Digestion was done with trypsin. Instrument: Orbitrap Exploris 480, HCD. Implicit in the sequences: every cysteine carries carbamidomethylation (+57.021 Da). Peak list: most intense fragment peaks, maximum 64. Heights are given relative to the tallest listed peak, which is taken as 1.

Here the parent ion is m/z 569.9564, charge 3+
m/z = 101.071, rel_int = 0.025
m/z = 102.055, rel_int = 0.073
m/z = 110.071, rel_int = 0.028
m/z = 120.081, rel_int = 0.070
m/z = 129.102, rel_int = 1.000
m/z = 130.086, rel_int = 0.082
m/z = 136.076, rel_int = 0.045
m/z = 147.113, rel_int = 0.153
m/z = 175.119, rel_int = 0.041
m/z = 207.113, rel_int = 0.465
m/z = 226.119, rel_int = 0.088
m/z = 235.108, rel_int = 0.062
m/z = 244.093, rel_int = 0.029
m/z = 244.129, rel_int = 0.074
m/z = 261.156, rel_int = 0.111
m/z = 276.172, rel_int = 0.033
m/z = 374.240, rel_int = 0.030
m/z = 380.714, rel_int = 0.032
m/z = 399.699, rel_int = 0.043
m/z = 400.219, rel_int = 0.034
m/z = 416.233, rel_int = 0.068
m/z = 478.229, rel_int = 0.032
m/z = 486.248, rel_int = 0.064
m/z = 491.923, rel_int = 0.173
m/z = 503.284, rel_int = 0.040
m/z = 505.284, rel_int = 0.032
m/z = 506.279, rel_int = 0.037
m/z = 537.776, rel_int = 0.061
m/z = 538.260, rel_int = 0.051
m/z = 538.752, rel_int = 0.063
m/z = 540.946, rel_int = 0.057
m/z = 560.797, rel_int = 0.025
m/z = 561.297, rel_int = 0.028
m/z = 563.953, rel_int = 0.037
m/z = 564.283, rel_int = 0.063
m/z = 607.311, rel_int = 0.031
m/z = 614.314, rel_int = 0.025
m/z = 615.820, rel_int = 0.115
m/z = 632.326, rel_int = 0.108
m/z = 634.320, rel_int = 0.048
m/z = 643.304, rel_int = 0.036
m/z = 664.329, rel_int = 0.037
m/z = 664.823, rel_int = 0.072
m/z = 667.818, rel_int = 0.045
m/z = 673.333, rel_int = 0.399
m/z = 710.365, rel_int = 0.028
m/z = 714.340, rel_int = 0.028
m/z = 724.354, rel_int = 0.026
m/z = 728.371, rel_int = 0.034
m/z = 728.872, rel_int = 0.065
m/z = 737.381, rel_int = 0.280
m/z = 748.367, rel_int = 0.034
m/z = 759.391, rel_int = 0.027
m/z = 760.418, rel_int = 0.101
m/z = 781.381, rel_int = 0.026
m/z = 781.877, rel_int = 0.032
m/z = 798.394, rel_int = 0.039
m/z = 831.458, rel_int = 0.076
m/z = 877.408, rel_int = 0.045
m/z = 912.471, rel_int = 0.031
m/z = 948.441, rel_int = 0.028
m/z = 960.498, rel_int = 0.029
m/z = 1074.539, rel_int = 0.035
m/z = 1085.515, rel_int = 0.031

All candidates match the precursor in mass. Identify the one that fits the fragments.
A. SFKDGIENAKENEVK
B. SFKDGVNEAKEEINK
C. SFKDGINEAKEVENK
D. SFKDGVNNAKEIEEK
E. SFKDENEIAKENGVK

B. Matched fragment ions of the b and y series: 7 for A, 24 for B, 9 for C, 12 for D and 7 for E.

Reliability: near certain
Peaks accounted for: 102.055 immonium E; 120.081 immonium F; 129.102 y1-H2O; 130.086 y1-NH3; 147.113 y1; 207.113 a2; 235.108 b2; 244.093 int NE; 244.129 y2-NH3; 261.156 y2; 276.172 int FK; 374.240 y3; 380.714 y6 2+; 400.219 int KDGV; 416.233 y7 2+; 478.229 b4; 491.923 y13 3+; 503.284 y4; 537.776 y9 2+; 540.946 y14 3+; 563.953 p-H2O 3+; 564.283 p-NH3 3+; 607.311 y11-NH3 2+; 614.314 y5-H2O; 615.820 y11 2+; 632.326 y5; 634.320 b6; 664.329 y12-H2O 2+; 664.823 y12-NH3 2+; 667.818 b12 2+; 673.333 y12 2+; 724.354 b13 2+; 728.371 y13-H2O 2+; 728.872 y13-NH3 2+; 737.381 y13 2+; 748.367 b7; 760.418 y6; 781.381 b14 2+; 781.877 b14 2+ M+1; 831.458 y7; 877.408 b8; 948.441 b9; 960.498 y8; 1074.539 y9